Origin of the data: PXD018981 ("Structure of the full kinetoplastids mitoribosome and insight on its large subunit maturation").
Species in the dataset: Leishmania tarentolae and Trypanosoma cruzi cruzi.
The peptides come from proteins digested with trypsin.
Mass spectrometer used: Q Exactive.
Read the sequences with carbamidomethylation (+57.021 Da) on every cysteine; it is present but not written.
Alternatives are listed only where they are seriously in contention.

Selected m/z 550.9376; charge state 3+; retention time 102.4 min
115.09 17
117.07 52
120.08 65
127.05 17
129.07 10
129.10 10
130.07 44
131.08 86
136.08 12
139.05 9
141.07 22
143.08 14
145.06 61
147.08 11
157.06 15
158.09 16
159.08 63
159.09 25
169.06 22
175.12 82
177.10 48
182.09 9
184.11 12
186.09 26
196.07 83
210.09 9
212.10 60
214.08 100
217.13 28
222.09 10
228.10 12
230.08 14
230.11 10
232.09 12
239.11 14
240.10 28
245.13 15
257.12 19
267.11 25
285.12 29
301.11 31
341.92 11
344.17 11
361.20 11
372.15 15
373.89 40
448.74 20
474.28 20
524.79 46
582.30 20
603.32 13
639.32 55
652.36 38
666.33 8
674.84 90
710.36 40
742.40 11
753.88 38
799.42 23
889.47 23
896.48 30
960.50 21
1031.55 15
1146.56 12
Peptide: GSSAANDAAFRELWR
Chance of being right: 0.99
Modified residues: none
Formula: C71H107N23O23
Calculated mass: 1649.7910 Da
Mass error: -0.0 ppm
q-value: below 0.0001
Source protein: Uncharacterized protein (LtaPh_1504100, A0A640KC04)
Taxon: Leishmania tarentolae
Observed mass: 1649.791 Da
Fragment ions:
115.09 17 int. AA-CO
117.07 52 a2
120.08 65 imm. F
127.05 17 b2-H2O
129.07 10 n/a
129.10 10 n/a
130.07 44 n/a
131.08 86 int. SA-CO
136.08 12 n/a
139.05 9 n/a
141.07 22 int. SA-H2O
143.08 14 int. AA
145.06 61 b2
147.08 11 n/a
157.06 15 n/a
158.09 16 y1-NH3
159.08 63 int. SA
159.09 25 imm. W
169.06 22 n/a
175.12 82 y1
177.10 48 n/a
182.09 9 n/a
184.11 12 n/a
186.09 26 int. AN
196.07 83 n/a
210.09 9 n/a
212.10 60 int. SAA-H2O
214.08 100 b3-H2O
217.13 28 n/a
222.09 10 n/a
228.10 12 n/a
230.08 14 int. ND
230.11 10 int. SAA
232.09 12 b3
239.11 14 n/a
240.10 28 n/a
245.13 15 n/a
257.12 19 int. AAN
267.11 25 n/a
285.12 29 b4-H2O
301.11 31 int. AND
341.92 11 n/a
344.17 11 y2-NH3
361.20 11 y2
372.15 15 int. AAND
373.89 40 n/a
448.74 20 n/a
474.28 20 y3
524.79 46 y8++
582.30 20 y9++
603.32 13 y4
639.32 55 y10++
652.36 38 n/a
666.33 8 y11-NH3++
674.84 90 y11++
710.36 40 y12++
742.40 11 y5-NH3
753.88 38 y13++
799.42 23 n/a
889.47 23 y6-NH3
896.48 30 n/a
960.50 21 y7-NH3
1031.55 15 y8-NH3
1146.56 12 y9-NH3